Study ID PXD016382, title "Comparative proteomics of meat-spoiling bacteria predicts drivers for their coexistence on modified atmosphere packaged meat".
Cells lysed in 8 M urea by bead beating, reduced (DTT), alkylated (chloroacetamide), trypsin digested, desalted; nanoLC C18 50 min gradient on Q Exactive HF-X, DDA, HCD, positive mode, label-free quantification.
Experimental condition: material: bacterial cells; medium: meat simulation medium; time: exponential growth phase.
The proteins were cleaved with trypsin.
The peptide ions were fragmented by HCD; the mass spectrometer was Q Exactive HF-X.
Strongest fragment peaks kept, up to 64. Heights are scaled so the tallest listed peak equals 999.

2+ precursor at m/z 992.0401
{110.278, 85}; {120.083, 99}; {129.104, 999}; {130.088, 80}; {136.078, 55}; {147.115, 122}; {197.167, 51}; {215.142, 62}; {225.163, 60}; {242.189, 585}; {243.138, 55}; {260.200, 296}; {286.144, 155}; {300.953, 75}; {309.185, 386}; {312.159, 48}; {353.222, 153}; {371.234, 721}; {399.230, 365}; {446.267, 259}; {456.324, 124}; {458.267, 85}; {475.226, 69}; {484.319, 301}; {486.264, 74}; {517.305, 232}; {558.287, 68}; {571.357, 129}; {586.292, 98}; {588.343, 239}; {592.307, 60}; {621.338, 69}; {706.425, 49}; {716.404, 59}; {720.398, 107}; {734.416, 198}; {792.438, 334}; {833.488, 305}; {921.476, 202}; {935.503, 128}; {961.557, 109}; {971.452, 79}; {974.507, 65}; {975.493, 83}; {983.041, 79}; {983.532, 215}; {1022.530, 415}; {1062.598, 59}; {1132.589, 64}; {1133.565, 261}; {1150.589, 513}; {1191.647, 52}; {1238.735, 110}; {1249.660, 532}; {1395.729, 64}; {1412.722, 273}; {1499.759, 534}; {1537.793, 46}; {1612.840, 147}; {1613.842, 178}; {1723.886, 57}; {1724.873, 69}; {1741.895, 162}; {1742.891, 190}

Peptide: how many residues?
It has 18 residues.

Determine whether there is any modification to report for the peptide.
No, there is none to report.

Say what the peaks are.
147.115 (y1) | 260.200 (y2) | 446.267 (y4) | 517.305 (y5) | 588.343 (y6) | 792.438 (y8) | 921.476 (y9) | 1022.530 (y10) | 1150.589 (y11) | 1249.660 (y12) | 1412.722 (y13) | 1499.759 (y14) | 1612.840 (y15) | 1741.895 (y16) | 935.503 (y17++) | 242.189 (b2) | 371.234 (b3) | 484.319 (b4) | 571.357 (b5) | 734.416 (b6) | 833.488 (b7) | 961.557 (b8) | 1062.598 (b9) | 1191.647 (b10) | 1395.729 (b12) | 1723.886 (b16) | 129.104 (y1-H2O) | 130.088 (y1-NH3) | 1132.589 (y11-H2O) | 1133.565 (y11-NH3) | 1724.873 (y16-NH3) | 225.163 (b2-NH3) | 353.222 (b3-H2O) | 716.404 (b6-H2O) | 456.324 (a4) | 706.425 (a6) | 983.041 (precursor-H2O++) | 983.532 (precursor-NH3++) | 215.142 (internal EI-CO) | 243.138 (internal EI) | 458.267 (internal KEIS) | 120.083 (imm(F)) | 136.078 (imm(Y)) | 1613.842 (y15 M+1) | 1742.891 (y16 M+1)

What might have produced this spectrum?
LKEISYVQTEGFAAGELK
Confidence: 99%

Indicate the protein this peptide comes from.
Glutamine--fructose-6-phosphate aminotransferase [isomerizing] (glmS, A0AAW8RB48, Carnobacterium divergens), residues 483 to 500 (not unique: other genes encoding it, 1).

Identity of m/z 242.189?
The signal at m/z 242.189 corresponds to b2, namely the first 2 residues (LK), charge 1+.

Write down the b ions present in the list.
b2, b3, b4, b5, b6, b7, b8, b9, b10, b12 and b16.